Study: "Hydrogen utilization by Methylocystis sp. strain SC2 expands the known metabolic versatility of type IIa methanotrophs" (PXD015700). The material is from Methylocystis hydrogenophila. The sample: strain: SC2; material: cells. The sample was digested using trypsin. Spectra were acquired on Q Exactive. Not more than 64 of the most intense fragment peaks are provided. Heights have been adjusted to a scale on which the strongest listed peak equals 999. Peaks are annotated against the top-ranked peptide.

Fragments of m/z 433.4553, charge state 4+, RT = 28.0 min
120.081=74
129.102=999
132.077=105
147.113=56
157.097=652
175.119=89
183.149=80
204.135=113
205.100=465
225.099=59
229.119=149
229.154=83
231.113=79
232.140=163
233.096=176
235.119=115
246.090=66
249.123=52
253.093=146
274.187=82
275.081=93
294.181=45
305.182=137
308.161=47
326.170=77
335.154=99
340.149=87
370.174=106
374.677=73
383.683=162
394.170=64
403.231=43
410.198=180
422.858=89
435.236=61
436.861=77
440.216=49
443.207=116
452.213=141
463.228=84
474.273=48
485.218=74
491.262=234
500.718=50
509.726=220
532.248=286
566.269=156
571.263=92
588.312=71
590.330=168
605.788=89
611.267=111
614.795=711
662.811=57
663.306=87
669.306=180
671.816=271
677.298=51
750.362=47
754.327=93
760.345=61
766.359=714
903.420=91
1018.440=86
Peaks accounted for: y1 +R at 175.12 | y2 +G at 232.14 | y6 at 532.25 | y7 +H at 669.31 | y7 2+ at 335.15 | y8 +P at 766.36 | y8 2+ at 383.68 | y9 +H at 903.42 | y9 2+ at 452.21 | y10 +D at 1018.44 | y10 2+ at 509.73 | y11 2+ +I at 566.27 | y12 2+ +P at 614.80 | y12 3+ at 410.20 | y13 2+ +N at 671.82 | b2 +GV at 157.10 | y8-H2O 2+ at 374.68 | y9-H2O 2+ at 443.21 | y10-H2O 2+ at 500.72 | y12-H2O 2+ at 605.79 | y13-H2O 2+ at 662.81 | y13-NH3 2+ at 663.31 | b5-H2O at 485.22 | b14-NH3 2+ at 677.30 | a2 at 129.10 | int TM-CO at 205.10 | int DH-CO at 225.10 | int ID at 229.12 | int TM at 233.10 | int HP at 235.12 | int MN at 246.09 | int DH at 253.09 | int PID at 326.17 | int NPID at 440.22 | int PIDH at 463.23
Likeliest peptide: GVTMNPIDHPHGGGEGR - 0.99
Mods: none | Error: -1.9 ppm | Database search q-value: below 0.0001 | Measured neutral mass: 1729.792 Da | Order not shown by the fragments: G1-V2, T3-M4, G12-E15